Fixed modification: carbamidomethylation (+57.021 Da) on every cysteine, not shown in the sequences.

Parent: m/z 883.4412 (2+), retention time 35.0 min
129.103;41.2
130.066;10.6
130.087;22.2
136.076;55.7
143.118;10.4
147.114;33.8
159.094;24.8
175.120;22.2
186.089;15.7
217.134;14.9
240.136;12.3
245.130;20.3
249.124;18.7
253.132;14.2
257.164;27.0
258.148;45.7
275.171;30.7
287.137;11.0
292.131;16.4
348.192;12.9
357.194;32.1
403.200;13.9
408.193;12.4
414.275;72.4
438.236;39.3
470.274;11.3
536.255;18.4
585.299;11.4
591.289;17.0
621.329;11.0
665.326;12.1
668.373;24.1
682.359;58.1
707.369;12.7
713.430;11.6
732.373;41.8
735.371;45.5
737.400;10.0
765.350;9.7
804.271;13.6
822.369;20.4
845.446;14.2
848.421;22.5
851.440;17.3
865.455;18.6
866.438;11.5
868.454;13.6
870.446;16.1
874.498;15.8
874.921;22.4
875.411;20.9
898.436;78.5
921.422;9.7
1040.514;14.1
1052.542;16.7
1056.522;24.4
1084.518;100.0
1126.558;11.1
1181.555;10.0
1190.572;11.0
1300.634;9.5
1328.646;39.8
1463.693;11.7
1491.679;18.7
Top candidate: ANTYEK[+28.0313]YWPFYQK [fairly high, 85%] / none of these [very low, 15%]
Formula: C87H116N18O22
Monoisotopic mass: 1764.8512 Da
Error: +9.4 ppm
Bonds covered: 9 of 12
Protein: Glycine amidinotransferase, mitochondrial (GATM, P50440)
Residues: 97-109
Neutral mass: 1764.868 Da
Residues the ladder does not order: A1-N2, Y4-K6
Matched peaks: 147.11 (y1), 275.17 (y2), 438.24 (y3), 585.30 (y4), 682.36 (y5), 186.09 (b2), 287.14 (b3), 735.37 (b6), 898.44 (b7), 1084.52 (b8), 1181.56 (b9), 591.29 (b9^2+), 1328.65 (b10), 129.10 (y1-18), 130.09 (y1-17), 257.16 (y2-18), 258.15 (y2-17), 665.33 (y5-17), 870.45 (a7), 1056.52 (a8), 1300.63 (a10), 874.92 (prec-17^2+), 217.13 (int. PF-28), 245.13 (int. PF), 292.13 (int. YQ), 408.19 (int. PFY), 536.26 (int. PFYQ), 136.08 (Imm-Y), 159.09 (Imm-W)

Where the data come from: The sample was obtained from Homo sapiens. The sample: material: kidney biopsy, formalin-fixed paraffin-embedded; clinical group: focal segmental glomerulosclerosis (children). The protease here was trypsin. Data were collected with HCD fragmentation on Q Exactive HF.